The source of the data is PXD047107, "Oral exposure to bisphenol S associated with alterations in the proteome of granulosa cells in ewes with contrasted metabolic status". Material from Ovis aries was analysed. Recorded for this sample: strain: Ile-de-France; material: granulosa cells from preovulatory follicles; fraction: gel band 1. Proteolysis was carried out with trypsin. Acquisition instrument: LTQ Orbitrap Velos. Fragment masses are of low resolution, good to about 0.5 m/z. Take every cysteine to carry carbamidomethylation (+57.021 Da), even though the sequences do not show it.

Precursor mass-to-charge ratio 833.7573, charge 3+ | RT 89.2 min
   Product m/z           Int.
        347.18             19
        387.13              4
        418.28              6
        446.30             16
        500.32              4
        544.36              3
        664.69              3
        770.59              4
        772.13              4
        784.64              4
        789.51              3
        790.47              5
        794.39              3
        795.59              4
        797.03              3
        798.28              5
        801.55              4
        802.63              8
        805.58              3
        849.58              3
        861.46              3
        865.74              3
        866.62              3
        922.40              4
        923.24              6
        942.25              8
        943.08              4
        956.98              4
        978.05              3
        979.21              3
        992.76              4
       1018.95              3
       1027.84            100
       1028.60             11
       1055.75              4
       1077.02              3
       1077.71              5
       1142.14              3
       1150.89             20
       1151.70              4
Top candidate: AQFVPLPGSVSVEFAVAATDCIAK with a sodium ion in place of a proton (+21.982 Da) (unlocalised) [tentative]
Identified fragments: y8 (849.58), y18(2+) (922.40), y20(2+) (1027.84), y21(2+) (1077.02), y22(2+) (1150.89), b3 (347.18), b4 (446.30), b17(2+) (861.46)